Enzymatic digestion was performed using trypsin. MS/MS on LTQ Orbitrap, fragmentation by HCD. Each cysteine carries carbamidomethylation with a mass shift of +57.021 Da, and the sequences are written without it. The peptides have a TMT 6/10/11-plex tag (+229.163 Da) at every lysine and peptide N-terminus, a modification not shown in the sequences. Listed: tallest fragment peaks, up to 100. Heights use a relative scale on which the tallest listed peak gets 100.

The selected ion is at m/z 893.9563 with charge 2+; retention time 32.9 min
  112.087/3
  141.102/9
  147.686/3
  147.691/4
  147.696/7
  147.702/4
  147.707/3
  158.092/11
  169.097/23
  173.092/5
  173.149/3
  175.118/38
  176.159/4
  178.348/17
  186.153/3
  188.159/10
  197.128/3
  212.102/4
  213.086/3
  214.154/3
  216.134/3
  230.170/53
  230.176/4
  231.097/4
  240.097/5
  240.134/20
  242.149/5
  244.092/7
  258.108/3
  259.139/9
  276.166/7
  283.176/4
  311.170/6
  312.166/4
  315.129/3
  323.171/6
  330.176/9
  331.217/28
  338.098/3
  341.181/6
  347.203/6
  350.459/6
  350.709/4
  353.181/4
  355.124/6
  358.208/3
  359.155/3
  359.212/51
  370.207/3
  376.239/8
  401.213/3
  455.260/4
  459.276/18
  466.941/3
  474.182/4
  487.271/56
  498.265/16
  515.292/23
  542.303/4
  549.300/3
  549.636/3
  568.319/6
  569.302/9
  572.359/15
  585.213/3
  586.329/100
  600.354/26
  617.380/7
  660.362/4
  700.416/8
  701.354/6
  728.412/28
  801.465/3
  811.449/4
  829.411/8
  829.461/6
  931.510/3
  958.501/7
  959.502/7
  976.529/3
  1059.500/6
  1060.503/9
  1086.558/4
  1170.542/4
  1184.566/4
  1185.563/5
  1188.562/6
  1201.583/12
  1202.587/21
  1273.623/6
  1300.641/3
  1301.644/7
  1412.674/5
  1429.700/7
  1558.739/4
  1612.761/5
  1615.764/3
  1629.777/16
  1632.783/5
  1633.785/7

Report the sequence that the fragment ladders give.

A precursor at m/z 893.9563 with charge 2+ means a neutral mass of 1785.898 Da.

y ions in order from the C-terminus, measured from water plus a proton (19.018):
y1 175.118: +156.100 = R
y2 276.166: +101.048 = T
y3 347.203: +71.037 = A
y5 515.292: +168.089 = possibly A + P (order not shown)
y6 586.329: +71.037 = A
y7 701.354: +115.025 = D
y8 829.411: +128.057 = Q
y10 1059.500: +230.089 = possibly E + T, or M + V (order not shown)
y12 1300.641: +241.141 = possibly L/I + Q (order not shown)
MH+ minus the last y ion: 486.26 = possibly A + W, or C(+57.02) + P, or E + Q, after taking off the terminal +229.16 (order not shown)

b ions read from the N-terminal end; the starting point is a proton (1.007):
b1 359.212: +358.205 = E with the terminal +229.16
b2 487.271: +128.059 = Q
b3 600.354: +113.083 = L/I
b4 728.412: +128.058 = Q
b5 829.461: +101.049 = T
b6 958.501: +129.040 = E
b7 1086.558: +128.057 = Q
b8 1201.583: +115.025 = D

So far the sequence reads EQLQTEQDA<gap 168.089>ATR, with masses in place of the unread parts. Any L could be I.

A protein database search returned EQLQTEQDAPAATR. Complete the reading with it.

168.089 Da is PA, whose residues add up to 168.090.
The peptide's calculated mass is 1785.906 Da.

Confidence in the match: 99%
Matched peaks: 175.118: y1, 276.166: y2, 347.203: y3, 515.292: y5, 586.329: y6, 701.354: y7, 829.411: y8, 1059.500: y10, 1300.641: y12, 359.212: b1, 487.271: b2, 600.354: b3, 728.412: b4, 829.461: b5, 958.501: b6, 1086.558: b7, 1201.583: b8, 158.092: y1-NH3, 259.139: y2-NH3, 330.176: y3-NH3, 401.213: y4-NH3, 498.265: y5-NH3, 568.319: y6-H2O, 569.302: y6-NH3, 1170.542: y11-NH3, 811.449: b5-H2O, 1184.566: b8-NH3, 331.217: a1, 459.276: a2, 572.359: a3, 700.416: a4, 801.465: a5, 141.102: int(AP-CO), 169.097: int(AP), 173.092: int(AT), 213.086: int(TE-H2O), 214.154: int(QL-CO), 231.097: int(TE), 240.097: int(EQ-H2O), 240.134: int(APA), 242.149: int(QL), 244.092: int(QD), 258.108: int(EQ), 311.170: int(APAA), 315.129: int(QDA), 341.181: int(PAAT), 359.155: int(QTE), 370.207: int(QLQ), 474.182: int(TEQD), 112.087: imm R-NH3, 230.170: cleaved tag, 959.502: b6 13C, 1185.563: b8-NH3 13C